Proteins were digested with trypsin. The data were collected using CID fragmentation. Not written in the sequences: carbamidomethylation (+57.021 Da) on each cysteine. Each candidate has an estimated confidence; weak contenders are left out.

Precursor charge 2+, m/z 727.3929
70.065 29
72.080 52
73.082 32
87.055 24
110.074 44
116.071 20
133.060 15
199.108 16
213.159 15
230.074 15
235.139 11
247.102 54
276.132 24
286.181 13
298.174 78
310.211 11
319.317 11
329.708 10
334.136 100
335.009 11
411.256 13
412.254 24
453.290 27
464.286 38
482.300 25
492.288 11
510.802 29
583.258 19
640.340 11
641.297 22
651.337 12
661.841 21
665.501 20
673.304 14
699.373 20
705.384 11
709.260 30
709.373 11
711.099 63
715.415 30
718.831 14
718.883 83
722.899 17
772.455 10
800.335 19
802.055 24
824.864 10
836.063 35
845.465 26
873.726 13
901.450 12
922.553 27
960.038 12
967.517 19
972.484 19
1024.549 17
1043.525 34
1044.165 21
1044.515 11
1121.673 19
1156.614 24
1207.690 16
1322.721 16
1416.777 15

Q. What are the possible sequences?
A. TPVLAAFLHGISNN
Estimated probability: 99%
Next best: none

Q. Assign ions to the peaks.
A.
m/z 334.136: y3
m/z 718.883: precursor-NH3^2+
m/z 298.174: b3
m/z 247.102: y2
m/z 72.080: imm V
m/z 110.074: imm H
m/z 464.286: b5-H2O
m/z 1043.525: y10
m/z 70.065: imm P
m/z 482.300: b5
m/z 87.055: imm N
m/z 1156.614: y11
m/z 641.297: y6
m/z 972.484: y9
m/z 199.108: b2
m/z 1207.690: b12
m/z 133.060: y1
m/z 213.159: internal VL
m/z 230.074: y2-NH3
m/z 411.256: b4
m/z 901.450: y8
m/z 310.211: internal PVL

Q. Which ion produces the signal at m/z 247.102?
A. At m/z 247.102: y2, corresponding to the last 2 residues (NN), charge 1+.

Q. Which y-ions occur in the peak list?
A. y1, y2, y3, y6, y8, y9, y10 and y11.

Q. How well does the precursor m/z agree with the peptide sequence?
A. We calculate m/z 727.3935, so the error is -0.9 ppm.

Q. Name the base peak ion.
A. Identity of m/z 334.136: y3 - the last 3 residues (SNN), charge 1+.